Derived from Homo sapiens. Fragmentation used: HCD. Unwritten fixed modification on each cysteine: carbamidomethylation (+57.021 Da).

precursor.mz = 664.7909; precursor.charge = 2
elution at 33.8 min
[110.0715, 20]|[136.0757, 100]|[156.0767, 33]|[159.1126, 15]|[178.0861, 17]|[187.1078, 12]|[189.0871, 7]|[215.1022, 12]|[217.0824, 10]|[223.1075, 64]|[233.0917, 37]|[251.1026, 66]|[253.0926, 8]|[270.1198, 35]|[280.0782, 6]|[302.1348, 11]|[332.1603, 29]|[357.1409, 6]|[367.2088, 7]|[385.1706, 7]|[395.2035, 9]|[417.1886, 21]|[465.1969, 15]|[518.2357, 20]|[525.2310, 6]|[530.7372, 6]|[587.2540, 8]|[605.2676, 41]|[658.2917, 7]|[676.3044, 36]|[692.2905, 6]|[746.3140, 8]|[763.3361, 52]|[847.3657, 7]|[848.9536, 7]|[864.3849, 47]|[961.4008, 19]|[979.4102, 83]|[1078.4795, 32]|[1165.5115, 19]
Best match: YSVDTSASTFNH
Conf.: 0.99
Modifications: none
Molecular formula: C57H81N15O22
Cleavages seen: 11 of 11
Source protein: Sex comb on midleg-like protein 4 (SCML4, Q8N228)
Organism: Homo sapiens
Order taken from the database: none
Peak annotations: immonium H = 110.0715, immonium Y = 136.0757, y_1 = 156.0767, int SV-CO = 159.1126, int SV = 187.1078, int TS = 189.0871, int VD = 215.1022, int DT = 217.0824, a_2 = 223.1075, b_2-H2O = 233.0917, b_2 = 251.1026, y_2-NH3 = 253.0926, y_2 = 270.1198, int SVD = 302.1348, b_3-H2O = 332.1603, y_3 = 417.1886, b_4 = 465.1969, y_4 = 518.2357, y_10-H2O²⁺ = 530.7372, y_5-H2O = 587.2540, y_5 = 605.2676, y_6-H2O = 658.2917, y_6 = 676.3044, y_7-NH3 = 746.3140, y_7 = 763.3361, y_8-NH3 = 847.3657, y_8 = 864.3849, y_9-H2O = 961.4008, y_9 = 979.4102, y_10 = 1078.4795, y_11 = 1165.5115